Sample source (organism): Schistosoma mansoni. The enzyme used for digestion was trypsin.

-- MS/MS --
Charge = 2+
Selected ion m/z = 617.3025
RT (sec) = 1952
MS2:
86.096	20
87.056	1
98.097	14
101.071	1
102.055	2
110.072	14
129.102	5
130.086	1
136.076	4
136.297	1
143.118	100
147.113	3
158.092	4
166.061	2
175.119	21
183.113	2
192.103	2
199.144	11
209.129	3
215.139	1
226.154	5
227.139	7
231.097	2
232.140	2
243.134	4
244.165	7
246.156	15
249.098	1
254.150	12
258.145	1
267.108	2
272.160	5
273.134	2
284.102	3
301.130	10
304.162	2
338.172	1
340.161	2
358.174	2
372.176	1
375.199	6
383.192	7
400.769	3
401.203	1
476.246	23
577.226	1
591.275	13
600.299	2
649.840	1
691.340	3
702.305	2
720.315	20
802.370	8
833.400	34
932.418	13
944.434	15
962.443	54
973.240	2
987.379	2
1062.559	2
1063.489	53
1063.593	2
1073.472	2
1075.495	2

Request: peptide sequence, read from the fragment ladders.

In neutral form, the 2+ precursor at m/z 617.3025 has a mass of 1232.590 Da.

Beginning at water plus a proton (19.018), read the y ions from the C-terminus:
y1 175.119: +156.101 = R
y2 304.162: +129.043 = E
y3 375.199: +71.037 = A
y4 476.246: +101.047 = T
y5 591.275: +115.029 = D
y6 720.315: +129.040 = E
y7 833.400: +113.085 = L/I
y8 962.443: +129.043 = E
y9 1063.489: +101.046 = T
Gap between the last y ion and the whole peptide (MH+): 170.11 = L/I with the terminal +57.02

b ions, from the N-terminus, starting at a proton (1.007):
b? 272.160: +271.153 = residues left unassigned
b? 401.203: +129.043 = E

The peptide that matches is [+57.0215]-ITELEDTAER, with a calculated mass of 1232.588 Da. Telling L from I takes more than these masses.

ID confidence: probable, 85%
What each peak is: {"immonium L/I": 86.096, "immonium E": 102.055, "a1": 143.118, "y1-NH3": 158.092, "y1": 175.119, "int. EL-CO": 215.139, "int. TE": 231.097, "int. EL": 243.134, "a2": 244.165, "b2-H2O": 254.150, "b2": 272.160, "y2": 304.162, "y3-NH3": 358.174, "int. ELE": 372.176, "y3": 375.199, "b3-H2O": 383.192, "b3": 401.203, "y4": 476.246, "y5": 591.275, "y6-H2O": 702.305, "y6": 720.315, "y7": 833.400, "y8-H2O": 944.434, "y8": 962.443, "y9": 1063.489}